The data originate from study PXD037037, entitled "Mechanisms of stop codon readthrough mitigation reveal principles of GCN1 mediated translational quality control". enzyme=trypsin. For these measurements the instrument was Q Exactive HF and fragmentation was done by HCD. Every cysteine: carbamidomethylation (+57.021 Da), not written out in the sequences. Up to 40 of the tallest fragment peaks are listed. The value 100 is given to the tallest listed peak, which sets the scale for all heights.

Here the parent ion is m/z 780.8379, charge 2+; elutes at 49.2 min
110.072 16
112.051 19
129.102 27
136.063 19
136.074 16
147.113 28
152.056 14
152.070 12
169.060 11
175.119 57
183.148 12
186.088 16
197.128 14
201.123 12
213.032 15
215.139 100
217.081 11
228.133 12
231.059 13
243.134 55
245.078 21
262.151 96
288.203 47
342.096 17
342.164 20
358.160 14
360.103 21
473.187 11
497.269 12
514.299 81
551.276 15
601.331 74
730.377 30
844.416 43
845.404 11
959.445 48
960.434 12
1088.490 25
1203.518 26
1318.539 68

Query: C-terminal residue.
Arginine (R).

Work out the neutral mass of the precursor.
The value is 1559.661 Da, the product of (m/z − 1.00728) and 2.

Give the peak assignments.
| m/z | ion |
|---|---|
| 175.119 | y1 |
| 288.203 | y2 |
| 514.299 | y4 |
| 601.331 | y5 |
| 730.377 | y6 |
| 844.416 | y7 |
| 959.445 | y8 |
| 1088.490 | y9 |
| 1203.518 | y10 |
| 1318.539 | y11 |
| 243.134 | b2 |
| 358.160 | b3 |
| 473.187 | b4 |
| 497.269 | y4-NH3 |
| 215.139 | a2 |
| 217.081 | int. ES |
| 231.059 | int. DD |
| 245.078 | int. ED |
| 342.096 | int. EDD-H2O |
| 360.103 | int. EDD |

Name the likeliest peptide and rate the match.
LEDDEDNESPEIR (0.99)

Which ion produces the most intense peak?
m/z 215.139 is labelled a2, which refers to the first 2 residues (LE), charge 1+, minus CO.

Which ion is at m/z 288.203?
The identity of the m/z 288.203 peak is y2: the last 2 residues (IR), charge 1+.